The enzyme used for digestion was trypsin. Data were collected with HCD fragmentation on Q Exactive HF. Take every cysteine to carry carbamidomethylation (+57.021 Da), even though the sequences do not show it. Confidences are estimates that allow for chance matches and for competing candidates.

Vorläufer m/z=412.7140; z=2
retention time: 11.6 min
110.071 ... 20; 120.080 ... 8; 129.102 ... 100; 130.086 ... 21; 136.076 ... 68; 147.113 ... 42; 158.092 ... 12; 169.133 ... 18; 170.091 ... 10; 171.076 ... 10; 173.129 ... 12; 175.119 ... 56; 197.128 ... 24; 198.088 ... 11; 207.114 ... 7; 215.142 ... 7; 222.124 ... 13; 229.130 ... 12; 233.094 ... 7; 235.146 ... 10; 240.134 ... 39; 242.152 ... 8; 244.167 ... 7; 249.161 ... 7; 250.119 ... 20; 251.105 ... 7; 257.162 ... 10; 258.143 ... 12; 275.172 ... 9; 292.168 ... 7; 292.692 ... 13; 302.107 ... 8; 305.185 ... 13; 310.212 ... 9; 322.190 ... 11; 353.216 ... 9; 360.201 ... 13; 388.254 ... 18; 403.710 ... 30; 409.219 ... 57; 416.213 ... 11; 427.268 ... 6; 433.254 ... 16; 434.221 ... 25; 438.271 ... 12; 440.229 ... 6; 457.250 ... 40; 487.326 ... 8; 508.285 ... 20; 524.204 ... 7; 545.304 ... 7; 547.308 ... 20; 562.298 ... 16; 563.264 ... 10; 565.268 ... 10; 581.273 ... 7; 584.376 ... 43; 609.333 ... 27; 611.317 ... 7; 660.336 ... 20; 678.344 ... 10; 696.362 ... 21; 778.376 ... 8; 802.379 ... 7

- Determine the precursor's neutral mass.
  It comes to 823.413 Da, via (m/z − 1.00728) × 2.

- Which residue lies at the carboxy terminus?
  Arginine, symbol R.

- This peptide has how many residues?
  Number of residues: 7.

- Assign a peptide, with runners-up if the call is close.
  - QSTVSFR (0.99)

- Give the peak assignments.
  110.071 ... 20 none; 120.080 ... 8 F immonium; 129.102 ... 100 none; 130.086 ... 21 none; 136.076 ... 68 none; 147.113 ... 42 none; 158.092 ... 12 y1-NH3; 169.133 ... 18 none; 170.091 ... 10 none; 171.076 ... 10 none; 173.129 ... 12 none; 175.119 ... 56 y1; 197.128 ... 24 none; 198.088 ... 11 b2-H2O; 207.114 ... 7 none; 215.142 ... 7 none; 222.124 ... 13 none; 229.130 ... 12 none; 233.094 ... 7 none; 235.146 ... 10 none; 240.134 ... 39 none; 242.152 ... 8 none; 244.167 ... 7 none; 249.161 ... 7 none; 250.119 ... 20 none; 251.105 ... 7 none; 257.162 ... 10 none; 258.143 ... 12 none; 275.172 ... 9 none; 292.168 ... 7 none; 292.692 ... 13 none; 302.107 ... 8 none; 305.185 ... 13 none; 310.212 ... 9 none; 322.190 ... 11 y2; 353.216 ... 9 none; 360.201 ... 13 none; 388.254 ... 18 none; 403.710 ... 30 precursor-H2O²⁺; 409.219 ... 57 y3; 416.213 ... 11 b4; 427.268 ... 6 none; 433.254 ... 16 none; 434.221 ... 25 none; 438.271 ... 12 none; 440.229 ... 6 none; 457.250 ... 40 none; 487.326 ... 8 none; 508.285 ... 20 y4; 524.204 ... 7 none; 545.304 ... 7 none; 547.308 ... 20 none; 562.298 ... 16 none; 563.264 ... 10 none; 565.268 ... 10 none; 581.273 ... 7 none; 584.376 ... 43 none; 609.333 ... 27 y5; 611.317 ... 7 none; 660.336 ... 20 none; 678.344 ... 10 y6-H2O; 696.362 ... 21 y6; 778.376 ... 8 none; 802.379 ... 7 none

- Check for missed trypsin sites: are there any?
  None.

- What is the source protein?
  Keratin, type II cytoskeletal 5 (KRT5, Q5XQN5), residues 4 to 10.

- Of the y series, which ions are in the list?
  y1, y2, y3, y4, y5 and y6.

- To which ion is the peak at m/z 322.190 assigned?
  That's y2 at m/z 322.190, in other words the last 2 residues (FR), charge 1+.